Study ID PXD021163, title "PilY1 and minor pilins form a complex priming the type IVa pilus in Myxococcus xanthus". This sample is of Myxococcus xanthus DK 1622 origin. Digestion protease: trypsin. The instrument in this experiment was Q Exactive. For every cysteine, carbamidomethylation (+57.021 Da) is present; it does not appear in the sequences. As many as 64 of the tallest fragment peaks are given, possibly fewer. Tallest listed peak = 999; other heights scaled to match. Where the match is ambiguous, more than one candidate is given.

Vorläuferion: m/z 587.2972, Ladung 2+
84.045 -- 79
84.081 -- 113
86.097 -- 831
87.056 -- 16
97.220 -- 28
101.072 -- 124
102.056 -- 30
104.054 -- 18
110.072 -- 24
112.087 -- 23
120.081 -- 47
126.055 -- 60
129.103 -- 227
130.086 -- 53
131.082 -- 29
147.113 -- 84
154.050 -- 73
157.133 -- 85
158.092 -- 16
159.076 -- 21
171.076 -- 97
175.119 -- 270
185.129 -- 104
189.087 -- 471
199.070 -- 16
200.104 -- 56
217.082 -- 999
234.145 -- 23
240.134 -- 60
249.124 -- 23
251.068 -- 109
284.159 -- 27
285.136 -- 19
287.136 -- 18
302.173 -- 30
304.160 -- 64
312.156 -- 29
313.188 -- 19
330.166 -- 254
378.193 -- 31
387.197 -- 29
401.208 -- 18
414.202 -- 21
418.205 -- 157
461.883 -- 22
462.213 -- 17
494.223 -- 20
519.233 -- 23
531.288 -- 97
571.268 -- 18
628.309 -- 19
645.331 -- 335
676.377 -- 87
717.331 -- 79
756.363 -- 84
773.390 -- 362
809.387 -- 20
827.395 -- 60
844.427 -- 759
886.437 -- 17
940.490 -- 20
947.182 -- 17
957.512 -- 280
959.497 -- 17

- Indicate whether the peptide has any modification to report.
  No, none.

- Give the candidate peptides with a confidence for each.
  SEIAQNLNER - confident

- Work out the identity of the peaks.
  175.119 [y1], 304.160 [y2], 418.205 [y3], 531.288 [y4], 645.331 [y5], 773.390 [y6], 387.197 [y6 2+], 844.427 [y7], 957.512 [y8], 217.082 [b2], 330.166 [b3], 401.208 [b4], 158.092 [y1-NH3], 287.136 [y2-NH3], 628.309 [y5-NH3], 756.363 [y6-NH3], 378.193 [y6-H2O 2+], 827.395 [y7-NH3], 414.202 [y7-NH3 2+], 940.490 [y8-NH3], 199.070 [b2-H2O], 312.156 [b3-H2O], 189.087 [a2], 302.173 [a3], 157.133 [IA-CO internal], 185.129 [IA internal], 200.104 [AQ internal], 313.188 [IAQ internal], 84.045 [imm(E-H2O)], 86.097 [imm(L/I)], 87.056 [imm(N)], 101.072 [imm(Q)], 102.056 [imm(E)], 112.087 [imm(R-NH3)]

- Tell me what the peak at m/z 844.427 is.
  m/z: 844.427 | Ion: y7 | Description: the last 7 residues (AQNLNER), charge 1+

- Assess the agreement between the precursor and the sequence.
  The mass error is +1.1 ppm, as the calculated m/z is 587.2966.